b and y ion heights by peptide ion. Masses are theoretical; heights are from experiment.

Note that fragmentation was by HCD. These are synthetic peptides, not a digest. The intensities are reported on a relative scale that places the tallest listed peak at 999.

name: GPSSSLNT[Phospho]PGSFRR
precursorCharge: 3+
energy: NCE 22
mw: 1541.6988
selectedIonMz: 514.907
mz: [155.081, 175.119, 242.114, 329.146, 360.201, 416.178, 507.729, 529.262, 564.271, 607.788, 651.304, 694.820, 719.395]
intensity: [200, 20, 130, 30, 400, 20, 130, 20, 180, 350, 450, 999, 70]
annotation: ["b2", "y1", "b3", "b4", "y6(2+)", "b5", "y8(2+)", "b6", "y9(2+)", "y10(2+)", "y11(2+)", "y12(2+)", "y6"]

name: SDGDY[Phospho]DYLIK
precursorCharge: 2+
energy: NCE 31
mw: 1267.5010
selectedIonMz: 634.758
mz: [147.113, 203.066, 260.088, 260.197, 373.281, 375.115, 505.218, 533.728, 536.344, 591.242, 651.371, 894.401, 1009.428, 1066.449]
intensity: [999, 500, 100, 709, 190, 70, 110, 599, 250, 90, 250, 619, 320, 939]
annotation: ["y1", "b2", "b3", "y2", "y3", "b4", "y7(2+)", "y8(2+)", "y4", "y9(2+)", "y5", "y6", "y7", "y8"]

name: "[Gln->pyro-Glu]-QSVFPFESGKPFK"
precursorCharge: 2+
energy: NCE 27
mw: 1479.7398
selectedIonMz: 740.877
mz: [147.113, 294.181, 298.140, 391.234, 445.208, 470.250, 518.777, 542.261, 576.350, 592.311, 641.845, 663.382, 689.329, 792.425, 818.372, 939.493, 1036.546, 1183.615]
intensity: [50, 20, 100, 190, 140, 10, 999, 20, 40, 300, 10, 150, 20, 120, 10, 80, 639, 30]
annotation: ["y1", "y2", "b3", "y3", "b4", "y8(2+)", "y9(2+)", "b5", "y5", "y10(2+)", "y11(2+)", "y6", "b6", "y7", "b7", "y8", "y9", "y10"]

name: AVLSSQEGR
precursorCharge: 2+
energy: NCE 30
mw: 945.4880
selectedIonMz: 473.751
mz: [171.113, 175.119, 232.140, 284.197, 288.640, 361.183, 371.229, 388.698, 489.242, 576.274, 663.306, 776.390, 875.458]
intensity: [470, 20, 70, 80, 20, 60, 10, 90, 80, 370, 989, 999, 10]
annotation: ["b2", "y1", "y2", "b3", "y5(2+)", "y3", "b4", "y7(2+)", "y4", "y5", "y6", "y7", "y8"]

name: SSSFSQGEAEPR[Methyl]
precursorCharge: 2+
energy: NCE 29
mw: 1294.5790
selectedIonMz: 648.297
mz: [175.071, 189.135, 262.103, 286.187, 400.698, 409.172, 415.230, 444.215, 486.267, 496.204, 517.749, 561.265, 615.310, 624.262, 672.331, 681.284, 800.390, 810.326, 887.422, 1010.406, 1034.490, 1121.522]
intensity: [80, 20, 90, 509, 40, 50, 100, 60, 230, 40, 60, 30, 160, 20, 999, 20, 430, 20, 929, 20, 180, 110]
annotation: ["b2", "y1", "b3", "y2", "y7(2+)", "b4", "y3", "y8(2+)", "y4", "b5", "y9(2+)", "y10(2+)", "y5", "b6", "y6", "b7", "y7", "b8", "y8", "b10", "y9", "y10"]

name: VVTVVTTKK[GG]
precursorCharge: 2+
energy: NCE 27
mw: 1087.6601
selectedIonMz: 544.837
mz: [199.144, 261.156, 300.192, 345.711, 389.251, 399.260, 445.769, 490.298, 495.303, 498.329, 591.346, 690.414, 789.483, 890.531, 989.599]
intensity: [440, 80, 280, 30, 100, 140, 100, 150, 30, 50, 559, 999, 300, 999, 40]
annotation: ["b2", "y1", "b3", "y5(2+)", "y2", "b4", "y7(2+)", "y3", "y8(2+)", "b5", "y4", "y5", "y6", "y7", "y8"]

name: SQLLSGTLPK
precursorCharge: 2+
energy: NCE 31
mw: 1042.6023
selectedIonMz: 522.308
mz: [147.113, 216.098, 244.166, 329.182, 357.250, 442.266, 458.297, 515.319, 602.351, 715.435, 828.519]
intensity: [20, 999, 380, 300, 50, 20, 10, 110, 509, 549, 739]
annotation: ["y1", "b2", "y2", "b3", "y3", "b4", "y4", "y5", "y6", "y7", "y8"]

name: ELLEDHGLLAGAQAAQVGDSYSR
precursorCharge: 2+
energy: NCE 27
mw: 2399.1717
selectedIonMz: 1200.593
mz: [175.119, 243.134, 262.151, 356.218, 425.214, 512.246, 600.288, 627.273, 684.295, 737.346, 783.363, 794.368, 900.953, 907.452, 911.422, 958.466, 982.459, 1020.536, 1022.988, 1053.496, 1079.530, 1091.573, 1136.072, 1148.595, 1181.555, 1219.632, 1252.592, 1309.613, 1347.690, 1380.650, 1418.727, 1489.765, 1493.734, 1606.818, 1617.823, 1663.840, 1716.891, 1773.913, 1800.899, 1888.940]
intensity: [97, 129, 64, 64, 64, 870, 97, 97, 612, 483, 354, 354, 774, 612, 258, 322, 226, 644, 322, 419, 322, 644, 129, 97, 290, 161, 161, 999, 161, 806, 129, 161, 451, 129, 129, 548, 193, 64, 97, 161]
annotation: ["y1", "b2", "y2", "b3", "y3", "y4", "b5", "y5", "y6", "b6", "y7", "b7", "y18(2+)", "b8", "y8", "y19(2+)", "y9", "b9", "y20(2+)", "y10", "y21(2+)", "b10", "y22(2+)", "b11", "y11", "b12", "y12", "y13", "b13", "y14", "b14", "b15", "y15", "y16", "b16", "y17", "b17", "b18", "y18", "b19"]

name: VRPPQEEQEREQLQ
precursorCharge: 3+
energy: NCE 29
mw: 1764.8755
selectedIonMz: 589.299
mz: [147.076, 256.177, 260.160, 289.674, 353.230, 354.195, 418.717, 482.746, 578.341, 625.318, 673.363, 689.839, 707.383, 753.868, 755.860, 802.405, 810.410, 836.426, 930.464, 1059.506, 1188.549]
intensity: [599, 230, 160, 100, 50, 70, 50, 20, 120, 60, 50, 150, 100, 999, 140, 180, 979, 60, 80, 50, 20]
annotation: ["y1", "b2", "y2", "b5(2+)", "b3", "b6(2+)", "b7(2+)", "b8(2+)", "b5", "b10(2+)", "y5", "b11(2+)", "b6", "b12(2+)", "y12(2+)", "y6", "b13(2+)", "b7", "y7", "y8", "y9"]

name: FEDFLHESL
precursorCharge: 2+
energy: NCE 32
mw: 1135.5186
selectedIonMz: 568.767
mz: [110.071, 132.102, 219.134, 277.118, 348.177, 392.145, 395.182, 459.703, 485.235, 495.232, 539.214, 598.320, 652.298, 745.388, 789.357, 860.415, 918.399, 989.457, 1005.431]
intensity: [460, 160, 110, 659, 40, 310, 30, 50, 999, 40, 30, 190, 30, 200, 70, 749, 60, 360, 50]
annotation: ["imm H", "y1", "y2", "b2", "y3", "b3", "b6(2+)", "b7(2+)", "y4", "y8(2+)", "b4", "y5", "b5", "y6", "b6", "y7", "b7", "y8", "b8"]

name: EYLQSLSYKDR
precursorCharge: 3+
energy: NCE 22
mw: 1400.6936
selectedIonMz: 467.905
mz: [175.119, 293.113, 334.672, 391.214, 418.241, 434.730, 498.759, 555.301, 636.833, 668.336, 868.452]
intensity: [20, 40, 90, 70, 10, 999, 759, 529, 30, 40, 20]
annotation: ["y1", "b2", "y5(2+)", "y6(2+)", "y3", "y7(2+)", "y8(2+)", "y9(2+)", "y10(2+)", "y5", "y7"]

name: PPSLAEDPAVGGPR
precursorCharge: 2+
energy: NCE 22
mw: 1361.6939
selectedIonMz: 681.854
mz: [633.328, 653.373, 710.336, 768.400, 897.442, 968.480]
intensity: [749, 999, 874, 125, 125, 125]
annotation: ["y13(2+)", "y7", "b7", "y8", "y9", "y10"]